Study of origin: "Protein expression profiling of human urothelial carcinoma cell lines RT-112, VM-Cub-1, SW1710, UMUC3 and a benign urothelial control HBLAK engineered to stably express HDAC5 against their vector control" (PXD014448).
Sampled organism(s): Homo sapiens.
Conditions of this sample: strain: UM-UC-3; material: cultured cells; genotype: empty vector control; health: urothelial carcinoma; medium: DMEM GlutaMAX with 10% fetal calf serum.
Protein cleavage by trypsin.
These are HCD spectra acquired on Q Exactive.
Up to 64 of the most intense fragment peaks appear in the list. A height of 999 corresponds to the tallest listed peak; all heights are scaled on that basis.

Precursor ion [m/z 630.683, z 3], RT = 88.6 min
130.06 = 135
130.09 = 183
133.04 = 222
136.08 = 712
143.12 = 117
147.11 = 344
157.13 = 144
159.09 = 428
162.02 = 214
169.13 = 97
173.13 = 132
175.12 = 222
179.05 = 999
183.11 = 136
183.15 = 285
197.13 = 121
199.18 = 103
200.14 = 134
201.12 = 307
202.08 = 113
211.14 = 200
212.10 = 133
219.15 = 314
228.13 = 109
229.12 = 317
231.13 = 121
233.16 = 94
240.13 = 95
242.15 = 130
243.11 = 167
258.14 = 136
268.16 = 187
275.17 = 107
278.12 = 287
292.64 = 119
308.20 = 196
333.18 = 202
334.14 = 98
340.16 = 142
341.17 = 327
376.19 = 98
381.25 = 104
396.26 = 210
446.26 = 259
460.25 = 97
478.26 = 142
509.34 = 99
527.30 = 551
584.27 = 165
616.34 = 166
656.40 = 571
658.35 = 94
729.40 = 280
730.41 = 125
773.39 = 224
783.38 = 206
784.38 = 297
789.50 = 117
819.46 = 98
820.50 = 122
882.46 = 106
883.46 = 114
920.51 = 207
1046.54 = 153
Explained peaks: 147.11 y1 | 333.18 y3 | 446.26 y4 | 656.40 y6 | 819.46 y7 | 920.51 y8 | 334.14 b3 | 658.35 b6 | 729.40 b7 | 130.09 y1-NH3 | 258.14 y2-H2O | 268.16 PVA internal | 381.25 PVAI internal | 396.26 KPVA internal | 136.08 immonium Y
Assignment: (ac)-AGYKPVAIQTYPILGEK
Chance of being right: 0.99
Modifications: acetylation on the N-terminus | Chemical formula: C89H140N20O25 | Calculated monoisotopic mass: 1889.0299 Da | Share of listed intensity explained: 28% | Cleavages seen: 9 of 16 | Protein: U3 small nucleolar RNA-associated protein 15 homolog (UTP15, Q8TED0) | Protein positions: 2-18 | Order not fixed by the main ion series: A1-Y3, K4-V6, I8-Q9, P12-I13, G15-E16